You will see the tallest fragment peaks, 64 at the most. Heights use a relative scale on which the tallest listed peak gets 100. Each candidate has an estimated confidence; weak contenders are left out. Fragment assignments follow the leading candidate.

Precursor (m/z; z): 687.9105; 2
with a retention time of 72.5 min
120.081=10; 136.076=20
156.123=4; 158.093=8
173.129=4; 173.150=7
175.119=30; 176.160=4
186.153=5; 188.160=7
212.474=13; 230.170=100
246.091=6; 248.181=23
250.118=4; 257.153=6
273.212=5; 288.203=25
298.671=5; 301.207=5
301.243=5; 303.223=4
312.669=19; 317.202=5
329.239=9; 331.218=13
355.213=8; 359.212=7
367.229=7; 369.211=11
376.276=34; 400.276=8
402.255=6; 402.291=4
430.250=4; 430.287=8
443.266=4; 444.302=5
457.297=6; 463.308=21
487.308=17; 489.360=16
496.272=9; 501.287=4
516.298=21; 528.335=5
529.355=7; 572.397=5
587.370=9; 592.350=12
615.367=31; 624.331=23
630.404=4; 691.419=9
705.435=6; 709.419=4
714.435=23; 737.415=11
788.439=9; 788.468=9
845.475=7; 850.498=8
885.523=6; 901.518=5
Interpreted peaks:
- 175.119: y1
- 288.203: y2
- 331.218: b1
- 444.302: b2
- 788.439: b5
- 901.518: b6
- 158.093: y1-NH3
- 303.223: a1
- 230.170: cleaved tag
Top candidate: (+229.16)-TLSQELVSLR (prob. 0.90)
Mods: a TMT 6/10/11-plex tag on the N-terminus
Monoisotopic mass: 1373.8081 Da
Precursor error: -1.2 ppm
Share of listed intensity explained: 27%
Cleavages seen: 6 of 9
Source protein: Microtubule-associated tumor suppressor 1 homolog (Mtus1, Q5HZI1)
Taxon: Mus musculus
Apparently also in the isolation window: (+229.16)-HEQILVLDPPSDLK(+229.16) (3+, m/z 688.07): y1 376.276, y2 489.360, b2 496.272, b3 624.331, y4 691.419, b4 737.415, y5 788.468, b5 850.498, y6 885.523

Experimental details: The sample originates from Mus musculus. Experimental condition: material: liver. Protease used: trypsin. MS/MS acquired on Q Exactive HF.